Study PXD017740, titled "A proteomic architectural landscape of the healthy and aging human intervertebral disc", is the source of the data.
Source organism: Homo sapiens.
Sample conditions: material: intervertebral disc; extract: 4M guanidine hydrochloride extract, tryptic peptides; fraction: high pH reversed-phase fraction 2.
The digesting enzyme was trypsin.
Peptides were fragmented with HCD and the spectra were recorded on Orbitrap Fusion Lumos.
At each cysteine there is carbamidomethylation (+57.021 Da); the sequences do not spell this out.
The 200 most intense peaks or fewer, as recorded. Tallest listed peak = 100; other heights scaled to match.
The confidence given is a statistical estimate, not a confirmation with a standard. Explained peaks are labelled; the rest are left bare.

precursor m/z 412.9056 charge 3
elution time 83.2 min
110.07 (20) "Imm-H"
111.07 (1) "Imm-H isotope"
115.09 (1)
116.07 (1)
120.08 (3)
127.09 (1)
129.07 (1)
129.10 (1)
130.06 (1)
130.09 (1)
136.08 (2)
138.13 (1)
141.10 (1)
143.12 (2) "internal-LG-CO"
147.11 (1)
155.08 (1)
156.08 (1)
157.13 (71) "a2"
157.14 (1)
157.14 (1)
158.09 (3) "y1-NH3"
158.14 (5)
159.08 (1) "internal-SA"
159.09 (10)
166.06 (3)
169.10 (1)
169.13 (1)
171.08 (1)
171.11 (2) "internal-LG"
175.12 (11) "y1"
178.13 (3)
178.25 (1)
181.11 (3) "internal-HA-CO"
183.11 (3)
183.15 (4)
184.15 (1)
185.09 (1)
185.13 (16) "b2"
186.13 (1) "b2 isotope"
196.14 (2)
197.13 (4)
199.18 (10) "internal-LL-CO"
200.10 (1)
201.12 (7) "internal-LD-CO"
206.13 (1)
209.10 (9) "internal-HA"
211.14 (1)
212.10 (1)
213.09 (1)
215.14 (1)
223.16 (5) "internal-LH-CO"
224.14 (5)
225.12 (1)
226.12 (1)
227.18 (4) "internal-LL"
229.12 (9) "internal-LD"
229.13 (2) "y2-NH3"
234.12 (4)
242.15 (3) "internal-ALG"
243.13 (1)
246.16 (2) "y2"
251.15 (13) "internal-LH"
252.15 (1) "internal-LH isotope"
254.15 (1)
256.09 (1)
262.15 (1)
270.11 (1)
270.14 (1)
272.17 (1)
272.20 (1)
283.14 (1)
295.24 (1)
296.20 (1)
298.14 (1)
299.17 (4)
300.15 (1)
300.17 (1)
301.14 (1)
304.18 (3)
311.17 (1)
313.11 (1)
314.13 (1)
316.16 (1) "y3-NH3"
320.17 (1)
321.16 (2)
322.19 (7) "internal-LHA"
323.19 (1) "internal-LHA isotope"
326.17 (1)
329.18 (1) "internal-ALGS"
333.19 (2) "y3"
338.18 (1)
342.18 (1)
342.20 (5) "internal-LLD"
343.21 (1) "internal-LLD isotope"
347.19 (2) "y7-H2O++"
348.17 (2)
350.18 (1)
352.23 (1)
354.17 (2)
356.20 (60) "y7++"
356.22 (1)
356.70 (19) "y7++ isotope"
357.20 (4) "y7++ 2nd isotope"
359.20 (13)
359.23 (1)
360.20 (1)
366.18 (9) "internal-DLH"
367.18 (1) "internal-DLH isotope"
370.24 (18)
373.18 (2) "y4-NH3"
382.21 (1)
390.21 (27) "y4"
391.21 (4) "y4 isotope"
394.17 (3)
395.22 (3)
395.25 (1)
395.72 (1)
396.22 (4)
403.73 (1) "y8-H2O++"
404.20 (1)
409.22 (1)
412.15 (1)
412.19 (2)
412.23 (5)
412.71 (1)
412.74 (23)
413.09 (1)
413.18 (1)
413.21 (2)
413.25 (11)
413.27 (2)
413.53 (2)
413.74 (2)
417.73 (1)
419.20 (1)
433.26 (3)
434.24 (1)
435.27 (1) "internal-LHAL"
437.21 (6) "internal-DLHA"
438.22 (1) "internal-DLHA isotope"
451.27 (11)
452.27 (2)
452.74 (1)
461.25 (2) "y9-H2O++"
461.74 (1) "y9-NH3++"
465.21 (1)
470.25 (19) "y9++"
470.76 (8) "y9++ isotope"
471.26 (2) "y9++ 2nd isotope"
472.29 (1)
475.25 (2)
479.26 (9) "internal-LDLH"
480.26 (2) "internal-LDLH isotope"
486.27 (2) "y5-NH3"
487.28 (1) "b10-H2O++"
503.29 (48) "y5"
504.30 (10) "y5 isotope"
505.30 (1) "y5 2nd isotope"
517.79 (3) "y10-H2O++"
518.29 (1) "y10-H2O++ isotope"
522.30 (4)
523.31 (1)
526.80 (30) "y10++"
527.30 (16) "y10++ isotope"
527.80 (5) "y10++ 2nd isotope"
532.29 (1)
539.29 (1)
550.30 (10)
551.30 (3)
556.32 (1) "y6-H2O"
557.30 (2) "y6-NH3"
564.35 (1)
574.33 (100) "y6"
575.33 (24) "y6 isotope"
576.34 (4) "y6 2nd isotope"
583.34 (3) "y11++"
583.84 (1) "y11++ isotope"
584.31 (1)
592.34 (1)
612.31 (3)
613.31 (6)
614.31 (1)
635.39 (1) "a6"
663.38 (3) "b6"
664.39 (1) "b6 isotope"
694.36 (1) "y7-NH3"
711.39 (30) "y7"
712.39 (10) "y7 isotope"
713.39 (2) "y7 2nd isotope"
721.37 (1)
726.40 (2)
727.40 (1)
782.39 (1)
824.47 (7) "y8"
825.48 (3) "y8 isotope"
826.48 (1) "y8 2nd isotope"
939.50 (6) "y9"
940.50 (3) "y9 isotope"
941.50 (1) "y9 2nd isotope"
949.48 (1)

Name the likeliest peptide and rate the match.
1. ALLDLHALGSAR (prob. 0.99)

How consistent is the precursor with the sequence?
From the calculated m/z, 412.9068, an error of -2.9 ppm follows.

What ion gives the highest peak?
The ion y6 accounts for m/z 574.33: the last 6 residues (ALGSAR), charge 1+.